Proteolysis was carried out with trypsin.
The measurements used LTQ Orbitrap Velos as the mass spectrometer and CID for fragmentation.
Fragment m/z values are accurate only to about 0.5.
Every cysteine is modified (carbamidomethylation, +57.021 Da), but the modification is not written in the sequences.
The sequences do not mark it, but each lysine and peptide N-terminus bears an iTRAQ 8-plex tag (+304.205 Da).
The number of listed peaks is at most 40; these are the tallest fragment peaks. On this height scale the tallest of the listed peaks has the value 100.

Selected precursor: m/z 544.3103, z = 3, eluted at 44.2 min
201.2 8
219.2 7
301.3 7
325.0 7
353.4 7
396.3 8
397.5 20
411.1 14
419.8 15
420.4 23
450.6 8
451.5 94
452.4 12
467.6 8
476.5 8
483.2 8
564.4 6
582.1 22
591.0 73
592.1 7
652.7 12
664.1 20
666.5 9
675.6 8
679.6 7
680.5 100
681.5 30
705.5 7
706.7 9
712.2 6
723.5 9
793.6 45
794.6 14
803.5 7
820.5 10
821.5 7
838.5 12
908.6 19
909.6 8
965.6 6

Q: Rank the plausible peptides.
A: DLFIDGQSK
Confidence: 0.99

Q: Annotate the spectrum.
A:
mz,ion
353.4,y(4)-H2O++
397.5,b(4)++
419.8,y(5)++
451.5,y(1)+
452.4,y(1)+ M+1
467.6,y(6)-H2O++
476.5,y(6)++
483.2,b(6)++
582.1,b(8)-H2O++
591.0,b(8)++
666.5,y(3)+
680.5,b(3)+
681.5,b(3)+ M+1
705.5,y(4)-H2O+
723.5,y(4)+
793.6,b(4)+
794.6,b(4)+ M+1
820.5,y(5)-H2O+
838.5,y(5)+
908.6,b(5)+
909.6,b(5)+ M+1
965.6,b(6)+

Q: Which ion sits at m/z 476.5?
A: m/z 476.5 is labelled y(6)++, which refers to the last 6 residues (IDGQSK), charge 2+.

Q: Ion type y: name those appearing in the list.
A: y1, y3, y4, y5 and y6.

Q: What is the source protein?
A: Neurexin-1 (Nrxn1, Q63372, Rattus norvegicus), residues 669 to 677; it is shared, with other genes numbering 1.

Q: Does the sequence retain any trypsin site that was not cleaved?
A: No.